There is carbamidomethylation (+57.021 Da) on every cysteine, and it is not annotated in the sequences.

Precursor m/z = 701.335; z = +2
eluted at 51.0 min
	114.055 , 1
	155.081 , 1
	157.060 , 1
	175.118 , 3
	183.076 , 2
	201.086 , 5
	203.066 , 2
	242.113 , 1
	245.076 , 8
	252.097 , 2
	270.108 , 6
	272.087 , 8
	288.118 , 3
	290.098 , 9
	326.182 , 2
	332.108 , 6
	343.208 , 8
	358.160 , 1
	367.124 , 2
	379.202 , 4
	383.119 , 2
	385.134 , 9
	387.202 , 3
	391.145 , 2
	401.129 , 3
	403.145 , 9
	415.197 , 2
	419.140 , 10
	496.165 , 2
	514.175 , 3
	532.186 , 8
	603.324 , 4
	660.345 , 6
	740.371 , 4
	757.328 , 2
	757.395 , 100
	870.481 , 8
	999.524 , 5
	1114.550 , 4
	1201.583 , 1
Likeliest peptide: [Acetyl]-ASSDELPGPYPAR
Estimated probability: 99%
PTMs: acetylation on the N-terminus
Molecular formula: C61H92N16O22
Intensity explained: 92%
Backbone bonds with an ion: 10 of 12
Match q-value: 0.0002
Measured neutral mass: 1400.655 Da
Fragment annotation: 757.395 (y_7+) | 419.140 (SSDE internal) | 403.145 (b_4+) | 290.098 (SSD internal) | 385.134 (b_4-H2O+) | 870.481 (y_8+) | 532.186 (b_5+) | 245.076 (DE internal) | 272.087 (SSD-H2O internal) | 343.208 (y_3+) | 332.108 (SDE internal) | 660.345 (y_6+) | 270.108 (b_3-H2O+) | 201.086 (b_2+) | 999.524 (y_9+) | 379.202 (y_7++) | 1114.550 (y_10+) | 740.371 (y_7-NH3+) | 603.324 (y_5+) | 514.175 (b_5-H2O+) | 288.118 (b_3+) | 175.118 (y_1+) | 415.197 (PGPY internal) | 203.066 (SD internal) | 326.182 (y_3-NH3+) | 183.076 (b_2-H2O+) | 358.160 (DEL internal) | 1201.583 (y_11+) | 155.081 (PG internal) | 114.055 (b_1+)

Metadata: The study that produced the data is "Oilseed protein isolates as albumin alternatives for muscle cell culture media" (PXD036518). Conditions of this sample: organism: Brassica napus; material: rapeseed protein isolate; extract: alkaline extraction, acid precipitation, soluble at pH 7.2, ultrafiltration 3 kDa. The enzyme used for digestion was trypsin. Which instrument and fragmentation? Orbitrap Exploris 480 and HCD.